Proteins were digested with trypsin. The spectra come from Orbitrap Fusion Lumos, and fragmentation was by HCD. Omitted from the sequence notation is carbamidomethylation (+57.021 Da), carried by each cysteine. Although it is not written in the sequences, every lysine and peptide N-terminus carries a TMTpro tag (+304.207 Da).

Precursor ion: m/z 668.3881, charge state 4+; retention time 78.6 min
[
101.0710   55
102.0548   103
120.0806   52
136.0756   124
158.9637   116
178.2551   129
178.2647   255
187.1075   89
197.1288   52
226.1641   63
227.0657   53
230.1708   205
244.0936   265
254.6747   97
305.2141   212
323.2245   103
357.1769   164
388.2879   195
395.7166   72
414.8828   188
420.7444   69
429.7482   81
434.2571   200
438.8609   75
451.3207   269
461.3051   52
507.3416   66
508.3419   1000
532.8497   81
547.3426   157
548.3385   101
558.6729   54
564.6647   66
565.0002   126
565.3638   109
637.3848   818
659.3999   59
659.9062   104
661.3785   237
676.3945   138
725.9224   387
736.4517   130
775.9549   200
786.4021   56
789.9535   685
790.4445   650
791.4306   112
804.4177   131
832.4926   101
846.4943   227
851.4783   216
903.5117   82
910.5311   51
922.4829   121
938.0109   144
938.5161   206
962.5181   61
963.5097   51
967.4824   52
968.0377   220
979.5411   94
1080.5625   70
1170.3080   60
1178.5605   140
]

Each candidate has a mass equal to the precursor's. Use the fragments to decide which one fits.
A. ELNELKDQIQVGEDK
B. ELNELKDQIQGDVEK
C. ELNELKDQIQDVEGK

The answer is C. Series b and y, matched ions: 12 for A, 12 for B and 17 for C.

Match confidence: high
Ions assigned: y1 = 451.32, y1++ = 226.16, y2 = 508.34, y2++ = 254.67, y3 = 637.38, y4 = 736.45, y5 = 851.48, y6 = 979.54, b1 = 434.26, b2 = 547.34, b3 = 661.38, b5 = 903.51, b7++ = 725.92, b8++ = 789.95, b9++ = 846.49, b10++ = 910.53, b11++ = 968.04, y6-NH3 = 962.52, b6-H2O++ = 659.40, NE internal = 244.09, LNE internal = 357.18, KD internal = 548.34, KDQ internal = 676.39, imm(Q) = 101.07, imm(E) = 102.05, whole tag = 305.21